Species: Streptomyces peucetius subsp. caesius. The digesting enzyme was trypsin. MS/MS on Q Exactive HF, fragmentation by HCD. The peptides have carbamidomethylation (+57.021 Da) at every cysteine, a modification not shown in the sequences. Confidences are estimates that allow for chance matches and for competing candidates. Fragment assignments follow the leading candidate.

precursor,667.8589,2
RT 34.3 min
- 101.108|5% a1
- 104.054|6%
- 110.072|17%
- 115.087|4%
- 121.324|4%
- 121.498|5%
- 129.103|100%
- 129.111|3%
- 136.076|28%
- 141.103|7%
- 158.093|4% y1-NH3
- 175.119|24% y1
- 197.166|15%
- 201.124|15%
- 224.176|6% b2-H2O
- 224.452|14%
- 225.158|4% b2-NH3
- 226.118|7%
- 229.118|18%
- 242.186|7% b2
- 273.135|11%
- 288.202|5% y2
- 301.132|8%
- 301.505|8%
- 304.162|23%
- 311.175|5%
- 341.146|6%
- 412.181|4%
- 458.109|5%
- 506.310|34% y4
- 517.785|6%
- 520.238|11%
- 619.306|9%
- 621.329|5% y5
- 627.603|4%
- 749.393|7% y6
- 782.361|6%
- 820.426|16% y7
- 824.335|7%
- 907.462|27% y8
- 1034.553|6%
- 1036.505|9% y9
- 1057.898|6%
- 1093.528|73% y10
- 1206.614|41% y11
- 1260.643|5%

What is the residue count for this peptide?
Length: 12 residues.

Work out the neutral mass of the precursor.
The m/z less the proton mass (1.00728), all multiplied by 2, is 1333.703 Da.

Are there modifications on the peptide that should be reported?
No.

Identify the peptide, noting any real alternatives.
KLGESAQDFALR (prob. 85%) or KIGESAQDFALR (prob. 15%)

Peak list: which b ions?
b2.

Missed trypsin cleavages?
Number missed: 1, directly after K1.